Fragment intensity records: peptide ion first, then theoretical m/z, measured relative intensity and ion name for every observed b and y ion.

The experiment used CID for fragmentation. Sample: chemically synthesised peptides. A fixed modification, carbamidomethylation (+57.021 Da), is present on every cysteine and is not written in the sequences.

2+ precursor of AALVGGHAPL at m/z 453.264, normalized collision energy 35
143.081; 0.030 = b2
229.155; 0.160 = y2
256.166; 0.440 = b3
300.192; 0.050 = y3
325.685; 0.030 = y7(2+)
339.190; 0.040 = b8(2+)
355.234; 0.650 = b4
382.227; 0.850 = y8(2+)
387.716; 0.260 = b9(2+)
412.255; 0.130 = b5
417.745; 0.020 = y9(2+)
437.251; 0.090 = y4
469.277; 0.010 = b6
494.272; 0.160 = y5
551.294; 1.000 = y6
606.336; 0.100 = b7
650.362; 0.400 = y7
677.373; 0.150 = b8
763.446; 0.100 = y8

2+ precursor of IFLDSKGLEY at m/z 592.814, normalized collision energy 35
182.081; 0.060 = y1
261.160; 0.380 = b2
311.124; 0.030 = y2
374.244; 0.080 = b3
437.755; 0.010 = b8(2+)
462.737; 0.040 = y8(2+)
481.229; 0.020 = y4
489.271; 0.080 = b4
502.277; 0.200 = b9(2+)
536.271; 0.050 = y9(2+)
576.303; 0.020 = b5
609.324; 0.020 = y5
696.356; 0.130 = y6
704.398; 0.030 = b6
811.383; 0.310 = y7
874.503; 0.170 = b8
924.467; 1.000 = y8
1003.546; 0.300 = b9
1071.536; 0.060 = y9

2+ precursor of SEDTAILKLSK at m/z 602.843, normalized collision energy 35
217.082; 0.182 = b2
234.145; 0.091 = y2
332.109; 0.227 = b3
347.229; 0.227 = y3
351.250; 0.045 = y6(2+)
386.768; 0.091 = y7(2+)
433.157; 0.136 = b4
437.292; 0.364 = y8(2+)
475.324; 0.318 = y4
486.274; 0.364 = b9(2+)
494.806; 0.955 = y9(2+)
504.194; 0.227 = b5
529.790; 0.182 = b10(2+)
559.327; 0.273 = y10(2+)
588.408; 1.000 = y5
617.278; 0.182 = b6
701.492; 0.864 = y6
730.362; 0.182 = b7
772.529; 0.455 = y7
858.457; 0.091 = b8
873.577; 0.364 = y8
971.541; 0.182 = b9
988.604; 0.500 = y9
1058.573; 0.227 = b10